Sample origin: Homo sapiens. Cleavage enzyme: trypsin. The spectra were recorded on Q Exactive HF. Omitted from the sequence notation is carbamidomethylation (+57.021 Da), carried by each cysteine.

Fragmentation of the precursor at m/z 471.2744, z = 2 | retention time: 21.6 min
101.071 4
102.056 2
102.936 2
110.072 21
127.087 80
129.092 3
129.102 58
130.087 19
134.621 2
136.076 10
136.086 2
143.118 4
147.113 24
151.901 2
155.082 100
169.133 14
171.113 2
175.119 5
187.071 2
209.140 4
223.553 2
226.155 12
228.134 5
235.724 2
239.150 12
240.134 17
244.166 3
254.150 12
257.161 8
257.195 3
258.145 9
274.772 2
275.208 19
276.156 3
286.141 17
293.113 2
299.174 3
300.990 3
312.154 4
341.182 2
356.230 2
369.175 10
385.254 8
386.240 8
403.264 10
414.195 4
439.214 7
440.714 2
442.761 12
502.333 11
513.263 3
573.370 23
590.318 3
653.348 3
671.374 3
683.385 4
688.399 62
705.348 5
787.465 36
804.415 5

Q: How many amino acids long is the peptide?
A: 9 residues long.

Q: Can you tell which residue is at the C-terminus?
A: Lysine, written K.

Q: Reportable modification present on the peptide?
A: No modification to report.

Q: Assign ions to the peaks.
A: 147.113 is y1 +K; 275.208 is y2 +K; 403.264 is y3 +Q; 502.333 is y4 +V; 573.370 is y5 +A; 688.399 is y6 +D; 787.465 is y7 +V; 442.761 is y8(2+) +P; 155.082 is b2 +GP; 254.150 is b3 +V; 369.175 is b4 +D; 129.102 is y1-18; 130.087 is y1-17; 257.195 is y2-18; 385.254 is y3-18; 386.240 is y3-17; 671.374 is y6-17; 127.087 is a2; 226.155 is a3; 341.182 is a4; 143.118 is AV-28 internal; 171.113 is AV internal; 187.071 is DA internal; 228.134 is VQ internal; 257.161 is QK internal; 286.141 is VDA internal; 312.154 is PVD internal; 356.230 is VQK internal; 414.195 is DAVQ internal; 101.071 is immonium Q

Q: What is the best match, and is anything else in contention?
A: GPVDAVQKK
Certainty: almost certain
Lower-ranked matches: none in contention

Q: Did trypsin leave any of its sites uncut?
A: Yes, 1; the enzyme did not cut after K8.